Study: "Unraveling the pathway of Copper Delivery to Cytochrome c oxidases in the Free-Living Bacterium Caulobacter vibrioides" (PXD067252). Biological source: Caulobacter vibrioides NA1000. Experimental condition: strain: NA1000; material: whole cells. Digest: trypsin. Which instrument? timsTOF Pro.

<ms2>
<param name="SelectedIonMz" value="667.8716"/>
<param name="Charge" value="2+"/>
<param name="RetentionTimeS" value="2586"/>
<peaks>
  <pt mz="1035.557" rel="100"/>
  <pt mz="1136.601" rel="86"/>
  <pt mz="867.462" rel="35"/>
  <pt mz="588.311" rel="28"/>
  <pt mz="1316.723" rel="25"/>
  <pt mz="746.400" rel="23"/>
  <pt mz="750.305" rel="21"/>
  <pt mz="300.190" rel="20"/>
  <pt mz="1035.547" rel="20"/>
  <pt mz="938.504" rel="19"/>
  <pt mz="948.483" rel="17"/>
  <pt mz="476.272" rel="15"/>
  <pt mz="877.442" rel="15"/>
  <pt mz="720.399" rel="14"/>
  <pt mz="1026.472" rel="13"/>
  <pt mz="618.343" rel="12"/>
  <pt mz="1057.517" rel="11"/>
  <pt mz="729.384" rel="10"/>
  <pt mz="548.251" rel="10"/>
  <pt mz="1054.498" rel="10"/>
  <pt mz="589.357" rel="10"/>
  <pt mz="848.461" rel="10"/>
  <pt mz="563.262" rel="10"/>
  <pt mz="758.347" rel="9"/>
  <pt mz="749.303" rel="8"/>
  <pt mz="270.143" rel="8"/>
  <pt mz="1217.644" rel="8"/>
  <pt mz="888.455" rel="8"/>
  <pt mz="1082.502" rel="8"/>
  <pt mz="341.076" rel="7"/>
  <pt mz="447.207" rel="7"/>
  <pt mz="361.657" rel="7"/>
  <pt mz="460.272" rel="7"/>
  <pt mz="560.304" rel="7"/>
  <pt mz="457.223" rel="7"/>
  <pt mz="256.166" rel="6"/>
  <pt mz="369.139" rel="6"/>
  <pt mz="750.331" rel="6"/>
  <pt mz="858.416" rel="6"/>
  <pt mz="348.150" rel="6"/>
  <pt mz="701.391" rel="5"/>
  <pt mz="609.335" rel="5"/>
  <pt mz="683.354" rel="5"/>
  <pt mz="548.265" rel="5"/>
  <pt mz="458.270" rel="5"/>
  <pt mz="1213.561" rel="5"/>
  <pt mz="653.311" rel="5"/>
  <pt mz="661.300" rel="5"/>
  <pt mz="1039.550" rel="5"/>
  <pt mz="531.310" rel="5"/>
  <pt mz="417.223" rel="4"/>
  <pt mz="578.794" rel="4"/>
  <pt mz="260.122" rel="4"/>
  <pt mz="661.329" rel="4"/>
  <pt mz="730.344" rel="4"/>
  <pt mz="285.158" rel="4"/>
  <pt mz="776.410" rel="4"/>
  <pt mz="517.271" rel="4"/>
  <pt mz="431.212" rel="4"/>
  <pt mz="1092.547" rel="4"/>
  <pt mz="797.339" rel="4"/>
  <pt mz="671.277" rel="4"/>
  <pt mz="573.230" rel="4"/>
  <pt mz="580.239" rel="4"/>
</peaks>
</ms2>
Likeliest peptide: VVTPAFMISELK
Estimated probability: 99%
Other candidates: nothing close
Mods: none; Calculated mass: 1333.7316 Da; Precursor error: -2.2 ppm; Explained intensity: 47%; Bond coverage: 8 of 11; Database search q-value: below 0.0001; From protein: Flagellar biosynthetic protein FliP (fliP, Q45980); Residues: 186-197; Stretches of unproven order: S9-K12
What each peak is: [(476.272, "y4"), (589.357, "y5"), (720.399, "y6"), (867.462, "y7"), (938.504, "y8"), (1035.557, "y9"), (1136.601, "y10"), (618.343, "y11²⁺"), (300.190, "b3"), (746.400, "b7"), (458.270, "y4-H2O"), (1217.644, "y11-H2O"), (609.335, "y11-H2O²⁺"), (447.207, "PAFM internal")]
Probable co-eluting peptide: VASTAEDIAGAAVFLASPASR (3+), giving y5 517.271, y6 588.311, y7 701.391, y8 848.461, b12 1057.517